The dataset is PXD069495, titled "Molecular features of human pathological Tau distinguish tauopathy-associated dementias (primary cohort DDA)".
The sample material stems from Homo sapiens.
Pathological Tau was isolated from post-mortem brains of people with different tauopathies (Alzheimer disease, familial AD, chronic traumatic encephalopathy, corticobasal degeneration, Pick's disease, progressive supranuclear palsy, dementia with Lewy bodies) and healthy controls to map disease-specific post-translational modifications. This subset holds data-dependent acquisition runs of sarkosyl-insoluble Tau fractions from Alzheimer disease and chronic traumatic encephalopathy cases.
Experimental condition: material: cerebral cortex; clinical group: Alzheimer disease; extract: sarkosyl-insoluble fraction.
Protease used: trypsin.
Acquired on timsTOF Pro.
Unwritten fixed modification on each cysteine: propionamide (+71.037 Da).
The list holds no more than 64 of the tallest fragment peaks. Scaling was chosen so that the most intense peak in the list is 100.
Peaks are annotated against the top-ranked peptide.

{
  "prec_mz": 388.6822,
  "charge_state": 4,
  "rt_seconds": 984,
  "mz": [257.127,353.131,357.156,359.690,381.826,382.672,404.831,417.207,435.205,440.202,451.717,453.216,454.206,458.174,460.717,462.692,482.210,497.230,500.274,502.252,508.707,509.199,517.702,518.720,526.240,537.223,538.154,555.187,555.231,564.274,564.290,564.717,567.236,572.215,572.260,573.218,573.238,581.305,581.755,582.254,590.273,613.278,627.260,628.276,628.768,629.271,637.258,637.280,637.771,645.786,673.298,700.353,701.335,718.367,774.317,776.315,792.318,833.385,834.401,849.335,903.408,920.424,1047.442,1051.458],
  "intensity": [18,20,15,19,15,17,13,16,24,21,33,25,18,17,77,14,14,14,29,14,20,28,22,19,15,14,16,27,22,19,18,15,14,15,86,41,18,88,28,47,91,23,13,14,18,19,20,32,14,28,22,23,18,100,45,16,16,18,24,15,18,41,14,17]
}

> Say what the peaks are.
581.31 y_4+, 718.37 y_5+, 359.69 y_5++, 833.39 y_6+, 417.21 y_6++, 920.42 y_7+, 460.72 y_7++, 1051.46 y_8+, 526.24 y_8++, 590.27 y_9++, 645.79 b_10++, 564.27 y_4-NH3+, 700.35 y_5-H2O+, 701.34 y_5-NH3+, 903.41 y_7-NH3+, 451.72 y_7-H2O++, 581.76 y_9-NH3++, 637.28 b_10-NH3++, 257.13 internal-QQ, 572.26 internal-DHRY

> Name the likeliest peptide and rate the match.
IMQQMSDHRYDK
Match confidence: near certain

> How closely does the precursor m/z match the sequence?
Computed m/z 388.6815, giving +1.7 ppm error.

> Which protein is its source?
N(G),N(G)-dimethylarginine dimethylaminohydrolase 1 (DDAH1, O94760), residues 200 to 211.

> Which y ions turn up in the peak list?
y4, y5, y6, y7, y8 and y9.